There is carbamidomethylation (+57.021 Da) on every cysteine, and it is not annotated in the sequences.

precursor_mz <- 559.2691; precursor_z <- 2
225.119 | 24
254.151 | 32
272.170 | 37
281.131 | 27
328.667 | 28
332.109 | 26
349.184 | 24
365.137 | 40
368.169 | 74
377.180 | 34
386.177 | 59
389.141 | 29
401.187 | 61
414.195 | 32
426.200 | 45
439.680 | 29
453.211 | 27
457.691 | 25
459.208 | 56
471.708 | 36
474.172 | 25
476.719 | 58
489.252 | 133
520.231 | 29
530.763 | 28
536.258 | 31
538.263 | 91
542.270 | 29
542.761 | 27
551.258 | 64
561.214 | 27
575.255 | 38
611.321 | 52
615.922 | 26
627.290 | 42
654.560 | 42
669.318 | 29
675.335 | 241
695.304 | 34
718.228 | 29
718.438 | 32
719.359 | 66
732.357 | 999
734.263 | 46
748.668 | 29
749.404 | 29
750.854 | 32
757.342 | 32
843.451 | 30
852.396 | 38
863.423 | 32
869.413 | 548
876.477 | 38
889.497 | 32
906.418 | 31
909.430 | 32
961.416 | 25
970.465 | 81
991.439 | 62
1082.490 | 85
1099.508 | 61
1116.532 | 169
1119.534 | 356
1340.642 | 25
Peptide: FTHGWAGWR
Chance of being right: 0.99
Alternatives: n/a
Mass error: -1.5 ppm | Bonds covered: 6 of 8 | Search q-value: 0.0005 | Taxon: Mus musculus | Observed mass: 1116.524 Da | Peptide ends: one end was not made by the enzyme | Residues the ladder does not order: A6-G7, W8-R9
What each peak is:
225.119 | 24 "?"
254.151 | 32 "?"
272.170 | 37 "?"
281.131 | 27 "?"
328.667 | 28 "?"
332.109 | 26 "?"
349.184 | 24 "?"
365.137 | 40 "?"
368.169 | 74 "b3-H2O+"
377.180 | 34 "?"
386.177 | 59 "b3+"
389.141 | 29 "?"
401.187 | 61 "?"
414.195 | 32 "?"
426.200 | 45 "?"
439.680 | 29 "?"
453.211 | 27 "?"
457.691 | 25 "?"
459.208 | 56 "?"
471.708 | 36 "?"
474.172 | 25 "?"
476.719 | 58 "?"
489.252 | 133 "y4+"
520.231 | 29 "?"
530.763 | 28 "?"
536.258 | 31 "?"
538.263 | 91 "?"
542.270 | 29 "?"
542.761 | 27 "?"
551.258 | 64 "?"
561.214 | 27 "?"
575.255 | 38 "?"
611.321 | 52 "?"
615.922 | 26 "?"
627.290 | 42 "?"
654.560 | 42 "?"
669.318 | 29 "?"
675.335 | 241 "y5+"
695.304 | 34 "?"
718.228 | 29 "?"
718.438 | 32 "?"
719.359 | 66 "?"
732.357 | 999 "y6+"
734.263 | 46 "?"
748.668 | 29 "?"
749.404 | 29 "?"
750.854 | 32 "?"
757.342 | 32 "b7+"
843.451 | 30 "?"
852.396 | 38 "y7-NH3+"
863.423 | 32 "?"
869.413 | 548 "y7+"
876.477 | 38 "?"
889.497 | 32 "?"
906.418 | 31 "?"
909.430 | 32 "?"
961.416 | 25 "?"
970.465 | 81 "y8+"
991.439 | 62 "?"
1082.490 | 85 "?"
1099.508 | 61 "?"
1116.532 | 169 "?"
1119.534 | 356 "?"
1340.642 | 25 "?"

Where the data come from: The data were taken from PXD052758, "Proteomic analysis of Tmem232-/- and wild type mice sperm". The sample material stems from Mus musculus. Experimental condition: material: sperm from caudal epididymis; time: 8 weeks old; multiplexed genotypes: Tmem232 knockout and wild type. Proteolytic enzyme: trypsin. Spectrometer: timsTOF Pro. Note that fragments of known charge are reported as if singly charged.